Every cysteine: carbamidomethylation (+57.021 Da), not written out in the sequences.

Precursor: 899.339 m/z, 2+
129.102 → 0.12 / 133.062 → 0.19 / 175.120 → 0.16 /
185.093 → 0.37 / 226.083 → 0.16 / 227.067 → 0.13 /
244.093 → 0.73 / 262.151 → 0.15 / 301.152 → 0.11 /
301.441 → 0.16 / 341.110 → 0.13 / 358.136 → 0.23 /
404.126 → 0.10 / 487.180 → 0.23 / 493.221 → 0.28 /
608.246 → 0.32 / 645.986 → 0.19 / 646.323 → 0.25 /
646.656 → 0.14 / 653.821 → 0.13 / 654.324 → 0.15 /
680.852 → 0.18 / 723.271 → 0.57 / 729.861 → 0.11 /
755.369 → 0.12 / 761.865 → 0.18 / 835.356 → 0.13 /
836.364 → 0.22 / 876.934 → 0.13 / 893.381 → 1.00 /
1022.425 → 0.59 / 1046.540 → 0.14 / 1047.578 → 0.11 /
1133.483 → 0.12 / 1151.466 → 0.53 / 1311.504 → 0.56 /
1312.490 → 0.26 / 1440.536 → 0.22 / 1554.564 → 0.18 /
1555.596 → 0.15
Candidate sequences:
* DQNECEEGLDDCASR (confidence 0.99)
Molecular formula: C66H104N22O33S2; Calculated mass: 1796.6578 Da; Share of listed intensity explained: 65%; Bonds covered: 12 of 14; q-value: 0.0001; From protein: Fibrillin-1 (fbn1, A0AC58HW06); Observed mass: 1796.663 Da; Order not shown by the fragments: D1-Q2, C12-A13
Explained peaks: 175.120 (y1); 262.151 (y2); 493.221 (y4); 608.246 (y5); 723.271 (y6); 836.364 (y7); 893.381 (y8); 1022.425 (y9); 1151.466 (y10); 1311.504 (y11); 1440.536 (y12); 1554.564 (y13); 244.093 (b2); 358.136 (b3); 487.180 (b4); 226.083 (b2-H2O); 227.067 (b2-NH3); 341.110 (b3-NH3); 404.126 (NEC internal)

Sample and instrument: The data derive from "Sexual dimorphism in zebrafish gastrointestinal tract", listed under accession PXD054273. Species sampled: Danio rerio. Recorded for this sample: material: gastrointestinal tract. The proteins underwent trypsin digestion. Fragment spectra were generated by HCD and measured on Q Exactive HF.